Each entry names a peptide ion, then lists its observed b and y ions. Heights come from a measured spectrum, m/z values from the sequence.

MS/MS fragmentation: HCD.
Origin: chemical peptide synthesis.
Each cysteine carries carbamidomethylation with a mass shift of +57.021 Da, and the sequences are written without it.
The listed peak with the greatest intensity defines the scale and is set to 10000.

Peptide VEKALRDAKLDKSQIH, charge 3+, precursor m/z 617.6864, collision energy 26
848.491[10000][b15 2+] 156.077[9702][y1] 812.462[7500][b7] 520.298[7002][y9 2+] 612.346[5698][y5] 811.970[4600][y14 2+] 747.923[3401][y13 2+] 620.356[3000][b11 2+]
562.843[2700][b10 2+] 506.301[2600][b9 2+] 840.457[2100][y7] 727.373[1899][y6] 684.404[1700][b12 2+] 420.732[1500][y7 2+] 791.949[1500][b14 2+] 876.492[1500][y15 2+]
229.118[1400][b2] 484.251[1200][y4] 1011.595[1200][b9] 269.161[800][y2] 712.404[800][y12 2+] 883.500[600][b8] 306.677[500][y5 2+] 428.250[500][b4]
484.780[400][y8 2+] 397.219[300][y3] 406.735[300][b7 2+] 442.253[300][b8 2+] 364.190[200][y6 2+]

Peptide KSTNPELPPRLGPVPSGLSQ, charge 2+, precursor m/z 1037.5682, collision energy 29
1304.732[10000][y13] 770.404[7300][b7] 588.299[4500][y6] 964.534[2700][b19 2+] 147.076[2300][y1] 921.018[1600][b18 2+] 657.320[1500][b6] 1486.838[1400][b14]
431.225[1200][b4] 1417.816[1200][y14] 835.965[900][b16 2+] 864.476[900][b17 2+] 1207.679[900][y12] 234.108[700][y2] 743.922[600][b14 2+] 822.459[600][y16 2+]
652.870[500][y13 2+] 1643.911[500][y16] 784.420[400][y8] 1290.716[400][b12]

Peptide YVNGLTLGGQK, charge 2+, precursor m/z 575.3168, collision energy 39
389.214[10000][y4] 603.346[7900][y6] 887.495[6299][y9] 502.298[5801][y5] 773.452[4399][y8] 147.113[3899][y1] 332.193[3201][y3] 263.139[2800][b2]
716.430[1700][y7] 275.171[900][y2] 986.563[800][y10]

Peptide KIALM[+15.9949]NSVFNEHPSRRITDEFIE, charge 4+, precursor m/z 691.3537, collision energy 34
148.060[10000][y1] 945.461[4284][y15 2+] 785.734[4174][b20 3+] 834.757[2747][b21 3+] 872.451[2087][b22 3+] 261.145[1648][y2] 871.926[1538][y14 2+] 387.713[1428][b7 2+]
994.995[1428][y16 2+] 426.307[1318][b4] 742.720[1318][b19 3+] 242.186[1208][b2] 750.384[1098][y12 2+] 774.418[989][b7] 873.486[989][b8] 313.223[769][b3]
573.343[659][b5] 687.386[659][b6] 814.905[549][y13 2+] 1095.532[549][y18 2+] 287.175[440][b5 2+] 681.854[440][y11 2+] 1022.515[440][y8] 1038.511[440][y17 2+]
344.197[330][b6 2+] 633.328[110][y10 2+]

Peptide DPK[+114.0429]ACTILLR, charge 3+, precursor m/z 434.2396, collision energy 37
401.287[10000][y3] 175.119[4299][y1] 288.203[3101][y2] 514.371[3000][y4] 615.419[1899][y5] 455.225[1300][b3] 526.262[1000][b4] 846.487[800][y7]
775.449[700][y6] 213.087[500][b2] 787.340[400][b6] 593.342[300][y9 2+] 686.293[300][b5] 228.116[200][b3 2+] 263.635[200][b4 2+] 201.147[100][y3 2+]